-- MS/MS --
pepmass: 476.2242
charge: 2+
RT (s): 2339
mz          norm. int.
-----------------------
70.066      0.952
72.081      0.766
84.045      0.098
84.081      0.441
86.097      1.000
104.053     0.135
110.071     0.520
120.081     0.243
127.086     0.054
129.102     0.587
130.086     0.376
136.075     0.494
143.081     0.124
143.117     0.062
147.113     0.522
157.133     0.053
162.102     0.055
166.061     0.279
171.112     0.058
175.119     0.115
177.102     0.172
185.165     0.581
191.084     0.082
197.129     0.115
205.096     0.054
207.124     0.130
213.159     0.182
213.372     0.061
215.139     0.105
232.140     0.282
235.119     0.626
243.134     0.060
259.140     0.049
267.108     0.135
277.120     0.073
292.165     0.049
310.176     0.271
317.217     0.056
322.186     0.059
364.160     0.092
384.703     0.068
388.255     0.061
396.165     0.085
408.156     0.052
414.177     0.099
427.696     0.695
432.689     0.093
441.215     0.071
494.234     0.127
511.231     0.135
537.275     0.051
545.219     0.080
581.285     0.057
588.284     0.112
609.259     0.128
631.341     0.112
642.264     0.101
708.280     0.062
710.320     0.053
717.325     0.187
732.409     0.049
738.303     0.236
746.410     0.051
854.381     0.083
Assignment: PHEFMYK
Conf.: near certain
Mods: none
Theoretical neutral mass: 950.4320 Da
Precursor mass error: +1.9 ppm
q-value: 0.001
Measured neutral mass: 950.434 Da
Termini: one end was not made by the enzyme
Order not fixed by the main ion series: none
Peak annotations: 70.066 immonium P; 84.045 immonium E-H2O; 84.081 immonium K-NH3; 104.053 immonium M; 110.071 immonium H; 120.081 immonium F; 129.102 y1-H2O; 130.086 y1-NH3; 136.075 immonium Y; 147.113 y1; 207.124 a2; 235.119 b2; 267.108 int. HE; 277.120 int. EF; 292.165 y2-H2O; 310.176 y2; 364.160 b3; 396.165 int. HEF-H2O; 408.156 int. EFM; 414.177 int. HEF; 427.696 y6²⁺; 441.215 y3; 511.231 b4; 545.219 int. HEFM; 588.284 y4; 642.264 b5; 717.325 y5; 854.381 y6

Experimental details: Organism(s): Maribacter sp. MAR_2009_72. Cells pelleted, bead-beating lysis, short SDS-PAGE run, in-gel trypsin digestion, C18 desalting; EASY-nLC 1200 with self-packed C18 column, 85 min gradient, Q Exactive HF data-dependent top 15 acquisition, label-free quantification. Sample details: strain: MAR_2009_72 (DSM 29384); material: cells; medium: HaHa_100V with 0.3 g/L casamino acids; treatment: galactose; dose: 2 g/L; time: harvest at OD600 0.25. Protein digestion was performed with trypsin. Precursors were fragmented using HCD; instrument: Q Exactive HF.